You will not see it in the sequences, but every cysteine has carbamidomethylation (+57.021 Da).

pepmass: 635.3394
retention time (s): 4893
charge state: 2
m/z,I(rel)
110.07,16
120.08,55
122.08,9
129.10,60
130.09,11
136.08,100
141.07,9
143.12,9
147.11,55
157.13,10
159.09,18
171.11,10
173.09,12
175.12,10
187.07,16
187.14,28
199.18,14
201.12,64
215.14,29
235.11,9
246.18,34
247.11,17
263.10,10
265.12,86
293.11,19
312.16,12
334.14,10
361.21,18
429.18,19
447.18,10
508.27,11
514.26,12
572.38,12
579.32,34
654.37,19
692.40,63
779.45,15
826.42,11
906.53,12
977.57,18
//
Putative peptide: EYATILAFDVK - 0.99
Mods: none; Theoretical neutral mass: 1268.6653 Da; Share of listed intensity explained: 68%; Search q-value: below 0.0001
Fragment matches:
120.08  immonium F
129.10  y1-H2O
130.09  y1-NH3
136.08  immonium Y
147.11  y1
173.09  internal AT
187.14  internal TI-CO
215.14  internal TI
235.11  internal YA
246.18  y2
263.10  internal FD
265.12  a2
293.11  b2
361.21  y3
447.18  b4-H2O
508.27  y4
579.32  y5
692.40  y6
906.53  y8
977.57  y9

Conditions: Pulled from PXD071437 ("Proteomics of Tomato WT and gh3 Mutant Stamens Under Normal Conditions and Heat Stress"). The origin of the sample is Solanum lycopersicum. The sample: strain: Micro-Tom; material: stamens from 10 mm floral buds. Enzymatic digestion was performed using trypsin. Instrument | Q Exactive.